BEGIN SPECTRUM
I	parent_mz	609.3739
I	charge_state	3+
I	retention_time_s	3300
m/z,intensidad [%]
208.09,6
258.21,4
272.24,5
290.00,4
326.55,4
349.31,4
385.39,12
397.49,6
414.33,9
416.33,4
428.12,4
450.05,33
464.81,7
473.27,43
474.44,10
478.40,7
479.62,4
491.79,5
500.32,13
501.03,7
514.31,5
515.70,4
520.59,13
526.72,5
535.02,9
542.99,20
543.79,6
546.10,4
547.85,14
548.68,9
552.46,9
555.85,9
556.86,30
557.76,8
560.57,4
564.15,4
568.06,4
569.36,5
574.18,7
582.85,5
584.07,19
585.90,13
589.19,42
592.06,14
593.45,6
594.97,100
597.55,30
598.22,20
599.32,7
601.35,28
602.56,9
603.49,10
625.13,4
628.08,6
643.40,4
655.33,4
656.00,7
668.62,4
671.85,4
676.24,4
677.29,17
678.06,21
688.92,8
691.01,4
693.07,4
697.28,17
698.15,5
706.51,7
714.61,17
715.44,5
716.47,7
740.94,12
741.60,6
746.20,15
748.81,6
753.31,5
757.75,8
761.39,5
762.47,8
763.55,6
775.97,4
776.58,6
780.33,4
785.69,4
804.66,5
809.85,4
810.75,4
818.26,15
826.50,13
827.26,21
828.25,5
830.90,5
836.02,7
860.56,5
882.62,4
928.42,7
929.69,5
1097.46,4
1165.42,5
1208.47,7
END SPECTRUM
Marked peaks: 258.21 b2, 385.39 b6++, 414.33 b3 or y7++, 416.33 y3, 450.05 b7++, 464.81 y8++, 473.27 y4, 474.44 y4 iso1, 500.32 b8++, 547.85 b9-H2O++, 556.86 b9++, 585.90 y10++, 601.35 y5, 603.49 parent-H2O+++, 677.29 b11++, 714.61 y6, 715.44 y6 iso1, 762.47 b13++, 826.50 b14++
Best candidate: TRREILETLIKGLQR
Estimated probability: 0.99
Modified residues: none | Formula: C79H144N26O23 | Theoretical neutral mass: 1825.0898 Da | Mass error: +5.5 ppm | Intensity explained: 29% | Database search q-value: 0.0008 | Protein's organism: Homo sapiens | Order taken from the database: T1-R2, R3-I5

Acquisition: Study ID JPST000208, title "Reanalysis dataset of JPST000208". Sample: Homo sapiens. SILAC-labelled cell lysates (SW480 light, SW620 heavy) mixed, digested, separated by strong cation exchange fractionation followed by reversed-phase nanoLC-MS/MS with CID on an LTQ Orbitrap Velos. Experimental condition: material: cultured cells; health: colorectal cancer; mixed cell lines: SW480 (non-metastatic) and SW620 (metastatic). The digestion used trypsin. Run on LTQ Orbitrap Velos. MS2 resolution: low (0.5 m/z tolerance).